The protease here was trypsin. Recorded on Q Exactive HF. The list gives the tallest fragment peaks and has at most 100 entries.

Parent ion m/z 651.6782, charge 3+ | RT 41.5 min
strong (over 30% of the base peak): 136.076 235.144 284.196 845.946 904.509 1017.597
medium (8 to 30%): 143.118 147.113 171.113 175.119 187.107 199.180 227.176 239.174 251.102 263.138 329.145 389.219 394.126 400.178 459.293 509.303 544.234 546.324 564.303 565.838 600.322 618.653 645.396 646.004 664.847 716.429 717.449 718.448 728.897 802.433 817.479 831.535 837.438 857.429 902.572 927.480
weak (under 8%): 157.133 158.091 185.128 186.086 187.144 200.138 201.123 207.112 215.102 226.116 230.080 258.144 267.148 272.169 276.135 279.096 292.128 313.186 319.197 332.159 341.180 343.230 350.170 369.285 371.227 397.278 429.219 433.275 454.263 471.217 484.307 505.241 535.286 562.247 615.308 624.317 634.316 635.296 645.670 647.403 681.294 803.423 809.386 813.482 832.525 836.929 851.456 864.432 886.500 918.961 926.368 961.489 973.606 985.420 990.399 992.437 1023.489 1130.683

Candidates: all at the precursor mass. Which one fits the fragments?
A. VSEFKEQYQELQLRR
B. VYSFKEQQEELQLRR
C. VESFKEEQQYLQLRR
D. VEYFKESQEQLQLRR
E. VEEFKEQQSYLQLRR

Option B: VYSFKEQQEELQLRR. Matched ions (b and y): 4 for A, 10 for B, 3 for C, 3 for D and 3 for E.

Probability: 0.99
Peak identities: 136.08 -> Imm-Y; 158.09 -> y1-NH3; 175.12 -> y1; 235.14 -> a2; 263.14 -> b2; 332.16 -> b3-H2O; 343.23 -> y5²⁺; 350.17 -> b3; 535.29 -> y12³⁺; 564.30 -> y13³⁺; 600.32 -> y9²⁺; 618.65 -> y14³⁺; 645.67 -> parent-H2O³⁺; 646.00 -> parent-NH3³⁺; 664.85 -> y10²⁺; 728.90 -> y11²⁺; 802.43 -> y12²⁺; 836.93 -> y13-H2O²⁺; 837.44 -> y13-NH3²⁺; 845.95 -> y13²⁺; 864.43 -> b7-H2O; 918.96 -> y14-NH3²⁺; 927.48 -> y14²⁺
Further peaks fit a co-eluting peptide: GLLLSTAVSPSKK (2+, m/z 650.90): 147.11 -> y1; 171.11 -> b2; 284.20 -> b3; 397.28 -> b4; 459.29 -> y4; 546.32 -> y5; 645.40 -> y6; 716.43 -> y7; 817.48 -> y8; 904.51 -> y9; 1017.60 -> y10; 1130.68 -> y11